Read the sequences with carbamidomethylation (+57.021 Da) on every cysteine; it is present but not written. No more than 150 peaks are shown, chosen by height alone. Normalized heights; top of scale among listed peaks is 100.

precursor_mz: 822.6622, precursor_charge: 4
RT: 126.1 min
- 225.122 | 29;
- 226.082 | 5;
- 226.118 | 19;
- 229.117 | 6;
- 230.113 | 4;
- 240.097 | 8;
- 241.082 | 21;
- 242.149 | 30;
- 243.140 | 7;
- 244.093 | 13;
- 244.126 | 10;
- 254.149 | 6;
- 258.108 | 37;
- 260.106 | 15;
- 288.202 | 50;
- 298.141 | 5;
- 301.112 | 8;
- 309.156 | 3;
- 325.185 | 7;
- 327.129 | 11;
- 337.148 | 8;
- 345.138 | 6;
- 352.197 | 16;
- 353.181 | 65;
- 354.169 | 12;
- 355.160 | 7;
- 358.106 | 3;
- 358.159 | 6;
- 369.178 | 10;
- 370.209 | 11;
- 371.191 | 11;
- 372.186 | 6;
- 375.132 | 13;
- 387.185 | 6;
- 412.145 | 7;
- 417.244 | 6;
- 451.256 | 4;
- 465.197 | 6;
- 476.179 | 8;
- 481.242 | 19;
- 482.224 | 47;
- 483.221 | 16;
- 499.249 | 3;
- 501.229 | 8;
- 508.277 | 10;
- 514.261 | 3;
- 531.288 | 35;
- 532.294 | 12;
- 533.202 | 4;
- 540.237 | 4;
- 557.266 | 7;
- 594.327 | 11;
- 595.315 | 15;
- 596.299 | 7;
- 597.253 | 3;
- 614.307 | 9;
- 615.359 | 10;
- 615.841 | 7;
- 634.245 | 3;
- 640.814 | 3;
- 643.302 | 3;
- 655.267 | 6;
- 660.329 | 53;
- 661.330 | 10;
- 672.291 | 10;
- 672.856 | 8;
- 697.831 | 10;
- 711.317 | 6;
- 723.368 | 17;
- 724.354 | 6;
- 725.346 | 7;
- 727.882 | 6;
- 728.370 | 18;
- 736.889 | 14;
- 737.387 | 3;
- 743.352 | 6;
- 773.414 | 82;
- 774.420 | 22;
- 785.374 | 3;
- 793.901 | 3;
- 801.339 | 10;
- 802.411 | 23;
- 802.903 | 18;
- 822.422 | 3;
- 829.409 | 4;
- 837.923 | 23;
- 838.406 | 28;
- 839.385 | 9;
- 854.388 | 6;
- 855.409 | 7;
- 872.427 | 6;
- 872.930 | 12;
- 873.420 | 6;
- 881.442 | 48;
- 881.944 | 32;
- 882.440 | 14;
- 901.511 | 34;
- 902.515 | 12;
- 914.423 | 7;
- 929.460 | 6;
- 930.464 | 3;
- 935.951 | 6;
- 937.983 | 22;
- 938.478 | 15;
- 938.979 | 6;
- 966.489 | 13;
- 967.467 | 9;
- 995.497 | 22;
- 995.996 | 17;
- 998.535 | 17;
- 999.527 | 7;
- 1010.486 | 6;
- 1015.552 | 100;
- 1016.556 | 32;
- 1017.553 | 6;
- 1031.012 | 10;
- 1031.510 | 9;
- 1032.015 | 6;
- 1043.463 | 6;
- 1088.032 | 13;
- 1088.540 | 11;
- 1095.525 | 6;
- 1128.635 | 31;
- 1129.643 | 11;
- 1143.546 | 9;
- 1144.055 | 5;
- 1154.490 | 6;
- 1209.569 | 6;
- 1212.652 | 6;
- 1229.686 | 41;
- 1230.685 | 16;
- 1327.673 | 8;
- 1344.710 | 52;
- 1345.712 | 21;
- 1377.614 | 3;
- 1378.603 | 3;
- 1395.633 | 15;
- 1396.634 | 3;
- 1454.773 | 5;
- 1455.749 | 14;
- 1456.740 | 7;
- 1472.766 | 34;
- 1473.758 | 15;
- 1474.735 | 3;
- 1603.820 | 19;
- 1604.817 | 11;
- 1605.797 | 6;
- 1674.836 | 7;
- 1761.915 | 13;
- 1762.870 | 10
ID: QLQELEDKQNADISAMQDTINKLENELR at M+1 - fairly high
Mods: none
Molecular formula: C136H228N40O52S
Intensity explained: 81%
Bond coverage: 21 of 27
Source protein: Neurofilament light polypeptide (NEFL, A0ABI7YWN3)
Position in protein: 354-381
Organism: Felis catus
Measured neutral mass: 3286.620 Da (M+1 peak)
Residues the ladder does not order: Q1-L2, L5-Q9, L27-R28
Explained peaks: 288.202 y2, 417.244 y3, 531.288 y4, 660.329 y5, 773.414 y6, 901.511 y7, 451.256 y7^2, 1015.552 y8, 508.277 y8^2, 1128.635 y9, 1229.686 y10, 1344.710 y11, 672.856 y11^2, 1472.766 y12, 736.889 y12^2, 1603.820 y13, 802.411 y13^2, 1674.836 y14, 837.923 y14^2, 881.442 y15^2, 937.983 y16^2, 995.497 y17^2, 1031.012 y18^2, 1088.032 y19^2, 242.149 b2, 370.209 b3, 499.249 b4, 514.261 y4-NH3, 643.302 y5-NH3, 998.535 y8-NH3, 1212.652 y10-NH3, 1327.673 y11-NH3, 1454.773 y12-H2O, 1455.749 y12-NH3, 727.882 y12-H2O^2, 728.370 y12-NH3^2, 793.901 y13-NH3^2, 829.409 y14-NH3^2, 872.427 y15-H2O^2, 872.930 y15-NH3^2, 929.460 y16-NH3^2, 1143.546 y20-NH3^2, 225.122 b2-NH3, 352.197 b3-H2O, 353.181 b3-NH3, 481.242 b4-H2O, 482.224 b4-NH3, 594.327 b5-H2O, 595.315 b5-NH3, 723.368 b6-H2O, 724.354 b6-NH3, 839.385 b7-NH3, 966.489 b8-H2O, 967.467 b8-NH3, 1095.525 b9-NH3, 1209.569 b10-NH3, 640.814 b11-NH3^2, 1395.633 b12-NH3, 697.831 b12-H2O^2, 229.117 DI internal, 230.113 QE-CO internal, 240.097 QE-H2O internal, 244.093 QD internal, 244.126 DK internal, 258.108 QE internal, 260.106 MQ internal, 301.112 NAD internal, 327.129 QDT-H2O internal, 345.138 QDT internal, 358.159 LED internal, 371.191 LQE internal, 372.186 DKQ internal, 375.132 MQD internal, 387.185 ADIS internal, 476.179 MQDT internal, 501.229 EDKQ internal, 532.294 y4 M+1, 661.330 y5 M+1, 737.387 y12^2 M+1, 774.420 y6 M+1, 881.944 y15^2 M+1, 882.440 y15^2 M+2, 902.515 y7 M+1, 938.478 y16^2 M+1, 938.979 y16^2 M+2, 995.996 y17^2 M+1, 1016.556 y8 M+1, 1017.553 y8 M+2, 1031.510 y18^2 M+1, 1032.015 y18^2 M+2, 1088.540 y19^2 M+1, 1129.643 y9 M+1, 1144.055 y20-NH3^2 M+1, 1230.685 y10 M+1, 1345.712 y11 M+1, 1396.634 b12-NH3 M+1, 1456.740 y12-NH3 M+1, 1473.758 y12 M+1, 1604.817 y13 M+1

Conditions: Source organism: Felis catus. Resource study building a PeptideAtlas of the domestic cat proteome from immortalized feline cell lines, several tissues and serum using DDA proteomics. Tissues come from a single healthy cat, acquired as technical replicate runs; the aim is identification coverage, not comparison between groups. Experimental condition: material: brain tissue; health: healthy. Peptides were produced with trypsin as the protease. MS/MS on Q Exactive HF, fragmentation by HCD.